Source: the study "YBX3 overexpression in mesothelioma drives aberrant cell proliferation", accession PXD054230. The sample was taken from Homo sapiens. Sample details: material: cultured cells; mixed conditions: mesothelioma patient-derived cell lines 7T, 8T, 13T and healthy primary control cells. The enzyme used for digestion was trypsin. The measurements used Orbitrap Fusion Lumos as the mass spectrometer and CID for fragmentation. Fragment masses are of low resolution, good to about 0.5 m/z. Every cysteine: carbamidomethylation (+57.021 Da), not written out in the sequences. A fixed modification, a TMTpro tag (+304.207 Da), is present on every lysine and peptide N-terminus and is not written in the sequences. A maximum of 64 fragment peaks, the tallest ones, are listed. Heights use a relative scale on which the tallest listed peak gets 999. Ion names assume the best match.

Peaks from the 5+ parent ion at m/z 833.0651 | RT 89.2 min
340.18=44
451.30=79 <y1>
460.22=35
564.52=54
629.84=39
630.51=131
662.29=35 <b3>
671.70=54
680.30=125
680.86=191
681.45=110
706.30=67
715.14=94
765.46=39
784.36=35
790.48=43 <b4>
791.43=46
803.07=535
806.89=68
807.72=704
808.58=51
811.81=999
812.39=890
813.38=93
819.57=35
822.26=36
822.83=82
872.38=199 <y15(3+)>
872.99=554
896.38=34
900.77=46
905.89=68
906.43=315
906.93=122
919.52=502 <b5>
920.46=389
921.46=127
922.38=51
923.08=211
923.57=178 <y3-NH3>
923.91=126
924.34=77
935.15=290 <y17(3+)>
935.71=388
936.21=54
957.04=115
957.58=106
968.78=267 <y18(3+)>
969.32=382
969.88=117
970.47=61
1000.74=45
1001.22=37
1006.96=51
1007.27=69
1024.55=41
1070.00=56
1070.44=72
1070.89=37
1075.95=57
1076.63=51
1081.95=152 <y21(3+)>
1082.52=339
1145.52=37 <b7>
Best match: VEEQEPELTSTPNFVVEVIKNDDGKK
ID confidence: strong, 90%
PTMs: only the fixed ones | Explained intensity: 17% | Bonds covered: 8 of 25 | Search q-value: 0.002 | Protein match: Complement component 1 Q subcomponent-binding protein, mitochondrial (C1QBP, Q07021)